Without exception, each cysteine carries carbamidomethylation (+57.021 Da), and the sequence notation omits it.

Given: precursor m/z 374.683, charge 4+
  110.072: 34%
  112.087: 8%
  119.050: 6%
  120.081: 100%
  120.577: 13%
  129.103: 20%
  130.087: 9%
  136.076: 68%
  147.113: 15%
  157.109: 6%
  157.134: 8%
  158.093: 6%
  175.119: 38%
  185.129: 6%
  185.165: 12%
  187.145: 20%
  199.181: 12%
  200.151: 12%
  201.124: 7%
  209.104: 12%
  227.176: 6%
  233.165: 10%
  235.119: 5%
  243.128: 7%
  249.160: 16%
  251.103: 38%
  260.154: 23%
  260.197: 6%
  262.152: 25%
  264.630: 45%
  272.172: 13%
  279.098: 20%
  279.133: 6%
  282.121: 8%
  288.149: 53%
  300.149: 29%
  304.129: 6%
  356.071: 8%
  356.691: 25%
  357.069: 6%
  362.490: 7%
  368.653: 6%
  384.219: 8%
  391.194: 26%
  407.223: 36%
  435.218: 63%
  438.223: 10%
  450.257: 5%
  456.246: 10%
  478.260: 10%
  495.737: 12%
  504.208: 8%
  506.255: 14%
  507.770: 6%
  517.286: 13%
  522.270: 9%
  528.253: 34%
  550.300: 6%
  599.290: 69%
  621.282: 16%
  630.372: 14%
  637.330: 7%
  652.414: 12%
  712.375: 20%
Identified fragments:
| m/z | ion |
|---|---|
| 110.072 | immonium H |
| 112.087 | immonium R-NH3 |
| 120.081 | immonium F |
| 136.076 | immonium Y |
| 157.109 | y1-H2O |
| 157.134 | internal-LA-CO |
| 158.093 | y1-NH3 |
| 175.119 | y1 |
| 185.129 | internal-LA |
| 209.104 | internal-AH |
| 251.103 | internal-DY-CO |
| 260.154 | a2 |
| 262.152 | y2 |
| 264.630 | y4++ |
| 279.098 | internal-DY |
| 288.149 | b2 |
| 300.149 | y5++ |
| 356.691 | y6++ |
| 391.194 | y3 |
| 407.223 | a3 |
| 435.218 | b3 |
| 438.223 | y7++ |
| 478.260 | a4 |
| 495.737 | y8++ |
| 506.255 | b4 |
| 528.253 | y4 |
| 599.290 | y5 |
| 621.282 | b5 |
| 712.375 | y6 |
Possible peptides:
1. RMFADYLAHESR	0.99
Molecular formula: C65H98N20O19S; Theoretical neutral mass: 1494.7038 Da; Cleavages seen: 10 of 11; Protein's organism: Homo sapiens

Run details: Organism(s): Homo sapiens. Sample conditions: material: kidney tissue; method: LC-MS/MS, Q Exactive HF. Which fragmentation method? HCD.